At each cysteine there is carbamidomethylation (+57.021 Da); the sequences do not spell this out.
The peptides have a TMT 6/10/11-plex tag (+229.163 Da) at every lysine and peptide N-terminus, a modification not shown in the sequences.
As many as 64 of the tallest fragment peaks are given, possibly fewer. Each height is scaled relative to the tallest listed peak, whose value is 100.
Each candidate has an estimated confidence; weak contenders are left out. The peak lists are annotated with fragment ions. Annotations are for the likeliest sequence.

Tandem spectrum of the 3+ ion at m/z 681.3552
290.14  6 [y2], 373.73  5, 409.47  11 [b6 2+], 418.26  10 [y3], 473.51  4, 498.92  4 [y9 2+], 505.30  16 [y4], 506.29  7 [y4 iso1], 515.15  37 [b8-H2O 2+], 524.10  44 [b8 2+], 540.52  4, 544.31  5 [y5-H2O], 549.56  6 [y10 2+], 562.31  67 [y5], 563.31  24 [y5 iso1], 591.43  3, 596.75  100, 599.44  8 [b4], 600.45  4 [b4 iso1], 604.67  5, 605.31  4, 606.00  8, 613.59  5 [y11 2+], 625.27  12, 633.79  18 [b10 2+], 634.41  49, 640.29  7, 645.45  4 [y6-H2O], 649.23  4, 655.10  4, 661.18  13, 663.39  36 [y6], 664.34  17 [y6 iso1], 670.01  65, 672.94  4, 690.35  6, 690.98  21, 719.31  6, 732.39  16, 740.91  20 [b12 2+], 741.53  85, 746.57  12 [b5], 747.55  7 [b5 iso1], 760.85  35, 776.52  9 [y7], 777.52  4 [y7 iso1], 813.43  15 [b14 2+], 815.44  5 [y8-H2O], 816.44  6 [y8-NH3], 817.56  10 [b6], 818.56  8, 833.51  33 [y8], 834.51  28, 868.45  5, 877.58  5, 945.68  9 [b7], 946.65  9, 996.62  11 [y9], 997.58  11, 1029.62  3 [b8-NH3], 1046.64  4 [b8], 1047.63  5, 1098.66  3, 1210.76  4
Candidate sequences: {"AANLFAQTYGLTGSQDR": "confident"}
Modified residues: only the fixed ones; Precursor mass error: +0.3 ppm; Bond coverage: 12 of 16; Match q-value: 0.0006; From protein: Ubiquitin-like modifier-activating enzyme 1 (UBA1, P22314); Protein positions: 768-784; Species: Homo sapiens; Specificity: one end was not made by the enzyme; Residues the ladder does not order: A1-L4, D16-R17

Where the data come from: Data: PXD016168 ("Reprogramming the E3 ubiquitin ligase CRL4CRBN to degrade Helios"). The sample is from Homo sapiens. Sample conditions: run type: fraction series; strain: Jurkat; material: cells; health: T-cell acute lymphoblastic leukemia cell line; time: 4 hours; tmt channels: vehicle (DMSO) x3, ALV1 1 µM, ALV2 1 µM; fraction: 20. The digest was prepared with trypsin. Instrument and fragmentation method: Orbitrap Fusion Lumos, CID. Expect fragment mass errors of up to 0.5 m/z.